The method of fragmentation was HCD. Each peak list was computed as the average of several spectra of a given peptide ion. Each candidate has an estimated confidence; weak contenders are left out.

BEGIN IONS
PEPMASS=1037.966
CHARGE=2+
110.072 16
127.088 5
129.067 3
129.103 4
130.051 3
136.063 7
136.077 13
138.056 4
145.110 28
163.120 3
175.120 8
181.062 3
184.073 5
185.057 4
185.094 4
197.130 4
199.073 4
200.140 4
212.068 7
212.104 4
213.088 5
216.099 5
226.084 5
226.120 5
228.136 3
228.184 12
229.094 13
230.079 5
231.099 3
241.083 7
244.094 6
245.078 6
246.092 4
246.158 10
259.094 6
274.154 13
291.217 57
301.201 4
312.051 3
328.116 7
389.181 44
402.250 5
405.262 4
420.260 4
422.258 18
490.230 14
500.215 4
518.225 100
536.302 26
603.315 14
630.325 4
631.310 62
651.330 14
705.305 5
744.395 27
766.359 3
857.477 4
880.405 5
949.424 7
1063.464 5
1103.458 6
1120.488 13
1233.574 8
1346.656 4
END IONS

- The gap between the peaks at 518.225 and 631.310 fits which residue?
  Measured gap 113.085 versus residue mass 113.084: a match to leucine or isoleucine (L/I).

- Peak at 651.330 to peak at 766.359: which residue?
  The distance between the peaks is 115.029, which fits the residue mass of aspartate (D), 115.027.

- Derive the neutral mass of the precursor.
  Using (m/z − 1.00728) × 2, the mass is 2073.917 Da.

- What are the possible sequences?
  [+144.1021]-EDEILLGNS[+79.9663]NDDNMK[+144.1021]
How sure: 0.99

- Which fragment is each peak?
  145.110 -> tag ion | 230.079 -> internal-ND | 245.078 -> internal-DE | 246.092 -> internal-NM | 246.158 -> a1 | 274.154 -> b1 | 291.217 -> y1 | 389.181 -> b2 | 422.258 -> y2 | 490.230 -> a3 | 500.215 -> b3-H2O | 518.225 -> b3 | 536.302 -> y3 | 603.315 -> a4 | 631.310 -> b4 | 651.330 -> y4 | 744.395 -> b5 | 766.359 -> y5 | 857.477 -> b6 | 880.405 -> y6 | 949.424 -> y7-H3PO4 | 1063.464 -> y8-H3PO4 | 1120.488 -> y9-H3PO4 | 1233.574 -> y10-H3PO4 | 1346.656 -> y11-H3PO4

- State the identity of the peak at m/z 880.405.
  Peak at m/z 880.405, assigned y6: the last 6 residues (NDDNMK), charge 1+.

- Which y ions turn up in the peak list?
  y1, y2, y3, y4, y5 and y6.